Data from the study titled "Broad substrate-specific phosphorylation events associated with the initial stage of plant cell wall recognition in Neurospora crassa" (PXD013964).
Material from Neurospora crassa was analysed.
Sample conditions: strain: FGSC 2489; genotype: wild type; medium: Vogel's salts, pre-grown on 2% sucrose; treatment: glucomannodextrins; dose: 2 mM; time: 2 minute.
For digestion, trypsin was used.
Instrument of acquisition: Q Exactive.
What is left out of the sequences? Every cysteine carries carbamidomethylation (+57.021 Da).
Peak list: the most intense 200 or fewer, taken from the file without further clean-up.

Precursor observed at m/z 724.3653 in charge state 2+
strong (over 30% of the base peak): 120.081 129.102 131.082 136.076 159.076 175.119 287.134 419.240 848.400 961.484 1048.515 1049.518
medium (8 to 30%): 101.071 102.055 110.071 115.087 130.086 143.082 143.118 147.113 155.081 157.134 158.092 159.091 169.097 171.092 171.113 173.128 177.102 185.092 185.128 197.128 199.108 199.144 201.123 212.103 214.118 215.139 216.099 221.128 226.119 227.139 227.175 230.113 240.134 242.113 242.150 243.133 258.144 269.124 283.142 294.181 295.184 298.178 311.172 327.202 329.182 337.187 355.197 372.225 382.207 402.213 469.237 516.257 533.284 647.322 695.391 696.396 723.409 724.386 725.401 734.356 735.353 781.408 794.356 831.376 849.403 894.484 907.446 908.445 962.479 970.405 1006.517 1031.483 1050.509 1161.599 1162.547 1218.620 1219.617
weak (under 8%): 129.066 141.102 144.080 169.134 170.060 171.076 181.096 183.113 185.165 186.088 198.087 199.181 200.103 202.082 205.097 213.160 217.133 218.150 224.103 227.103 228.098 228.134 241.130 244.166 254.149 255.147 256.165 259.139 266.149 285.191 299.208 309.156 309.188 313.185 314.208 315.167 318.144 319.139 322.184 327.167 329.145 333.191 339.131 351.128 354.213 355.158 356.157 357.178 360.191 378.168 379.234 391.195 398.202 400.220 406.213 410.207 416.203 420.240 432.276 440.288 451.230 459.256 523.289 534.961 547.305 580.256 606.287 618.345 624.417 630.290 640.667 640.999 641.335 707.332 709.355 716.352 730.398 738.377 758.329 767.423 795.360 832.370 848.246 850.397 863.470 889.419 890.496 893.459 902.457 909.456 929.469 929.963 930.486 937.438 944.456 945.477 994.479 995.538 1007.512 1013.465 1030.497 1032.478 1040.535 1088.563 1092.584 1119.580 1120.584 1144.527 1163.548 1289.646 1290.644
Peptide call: SAAGLSLNSNNPFR
Confidence in the match: high, 99%
PTMs: none | Molecular formula: C61H98N20O21 | Monoisotopic mass: 1446.7215 Da | Backbone bonds with an ion: 12 of 13 | Protein: Pal1-domain-containing protein (NCU00687, Q7SHW7) | Species: Neurospora crassa | Neutral mass: 1446.716 Da | Order not shown by the fragments: S1-A2
Ions assigned: 1048.52 = y(9), 848.40 = y(7), 159.08 = b(2), 175.12 = y(1), 1049.52 = y(9) iso1, 120.08 = Imm-F, 961.48 = y(8), 131.08 = a(2), 287.13 = b(4), 419.24 = y(3), 734.36 = y(6), 849.40 = y(7) iso1, 269.12 = b(4)-H2O, 173.13 = LS-CO internal, 201.12 = LS internal, 230.11 = b(3), 962.48 = y(8) iso1, 212.10 = b(3)-H2O, 1218.62 = y(11), 143.08 = AA internal, 831.38 = y(7)-NH3, 115.09 = AA-CO internal, 101.07 = AG-CO internal, 402.21 = y(3)-NH3, 372.23 = a(5), 171.11 = GL internal, 647.32 = y(5), 143.12 = GL-CO internal, 533.28 = y(4), 1219.62 = y(11) iso1, 240.13 = GLS-H2O internal, 158.09 = y(1)-NH3, 516.26 = y(4)-NH3, 1161.60 = y(10), 1031.48 = y(9)-NH3, 258.14 = GLS internal, 382.21 = b(5)-H2O, 242.15 = AGL internal, 329.18 = AGLS internal, 469.24 = b(6)-H2O, 735.35 = y(6) iso1, 944.46 = y(8)-NH3, 183.11 = LS-H2O internal, 400.22 = b(5), 1032.48 = y(9)-NH3 iso1, 129.07 = AG internal, 420.24 = y(3) iso1, 200.10 = AAG internal, 313.19 = AAGL internal, 259.14 = a(4), 315.17 = SLN internal, 202.08 = NS internal, 228.13 = LN internal, 322.18 = y(2), 1289.65 = y(12), 1030.50 = y(9)-H2O, 314.21 = LSL internal, 716.35 = y(6)-H2O, 1290.64 = y(12) iso1